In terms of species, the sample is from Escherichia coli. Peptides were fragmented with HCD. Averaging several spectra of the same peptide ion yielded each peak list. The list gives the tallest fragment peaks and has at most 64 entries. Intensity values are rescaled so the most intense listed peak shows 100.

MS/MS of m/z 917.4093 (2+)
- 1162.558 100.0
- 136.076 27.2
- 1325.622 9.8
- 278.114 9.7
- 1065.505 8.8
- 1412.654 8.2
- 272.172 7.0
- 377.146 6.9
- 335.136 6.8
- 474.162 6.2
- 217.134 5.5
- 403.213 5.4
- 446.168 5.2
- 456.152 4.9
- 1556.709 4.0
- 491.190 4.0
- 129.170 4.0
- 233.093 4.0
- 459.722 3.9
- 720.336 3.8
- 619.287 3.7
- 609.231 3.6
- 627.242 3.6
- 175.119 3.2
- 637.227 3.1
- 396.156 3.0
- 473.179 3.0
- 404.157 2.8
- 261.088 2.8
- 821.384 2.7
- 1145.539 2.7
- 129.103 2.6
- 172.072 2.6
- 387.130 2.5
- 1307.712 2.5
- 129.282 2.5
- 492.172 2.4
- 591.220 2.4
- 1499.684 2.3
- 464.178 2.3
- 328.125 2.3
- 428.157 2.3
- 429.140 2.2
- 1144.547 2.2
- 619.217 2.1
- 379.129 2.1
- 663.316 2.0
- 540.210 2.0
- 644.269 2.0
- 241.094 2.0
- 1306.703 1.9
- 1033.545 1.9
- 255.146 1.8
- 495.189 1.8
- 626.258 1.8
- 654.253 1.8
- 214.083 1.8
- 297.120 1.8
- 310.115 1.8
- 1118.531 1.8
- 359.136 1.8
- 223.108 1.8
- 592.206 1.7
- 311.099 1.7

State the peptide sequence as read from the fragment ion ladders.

The precursor appears at m/z 917.4093 with charge 2+; its neutral mass is 1832.804 Da.

y series, reading in from the C-terminus, initial value water plus a proton (19.018):
y1 175.119: +156.101 = R
y2 272.172: +97.053 = P
y3 403.213: +131.041 = M
y5 619.287: +216.074 = possibly C + L/I, or D + T, or E + S
y6 720.336: +101.049 = T
y7 821.384: +101.048 = T
y9 1065.505: +244.121 = possibly F + P, or L/I + M
y10 1162.558: +97.053 = P
y11 1325.622: +163.064 = Y
y12 1412.654: +87.032 = S
y13 1499.684: +87.030 = S
y14 1556.709: +57.025 = G
End of the y ladder to MH+: 277.10 = possibly N + Y

b ions read from the N-terminal end; the starting point is a proton (1.007):
b2 278.114: +277.107 = possibly N + Y
b3 335.136: +57.022 = G

The steps fix [gap 277.107]GSSYP[gap 244.121]TT[gap 216.074]MPR, where a mass stands for residues that they leave open.

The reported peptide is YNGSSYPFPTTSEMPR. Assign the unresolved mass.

Gap 277.107 -> YN (277.106)
Gap 244.121 -> FP (244.121)
Gap 216.074 -> SE (216.075)
Calculated mass 1832.804 Da; observed 1832.804 Da.

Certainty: very high, 99%
Peak identities: 136.076 (imm(Y)), 172.072 (int NG), 175.119 (y(1)+), 255.146 (y(2)-NH3+), 261.088 (b(2)-NH3+), 272.172 (y(2)+), 278.114 (b(2)+), 335.136 (b(3)+), 403.213 (y(3)+), 404.157 (b(4)-H2O+), 459.722 (y(8)++), 491.190 (b(5)-H2O+), 492.172 (b(5)-NH3+), 619.287 (y(5)+), 654.253 (b(6)-H2O+), 663.316 (y(11)++), 720.336 (y(6)+), 821.384 (y(7)+), 1065.505 (y(9)+), 1144.547 (y(10)-H2O+), 1145.539 (y(10)-NH3+), 1162.558 (y(10)+), 1325.622 (y(11)+), 1412.654 (y(12)+), 1499.684 (y(13)+), 1556.709 (y(14)+)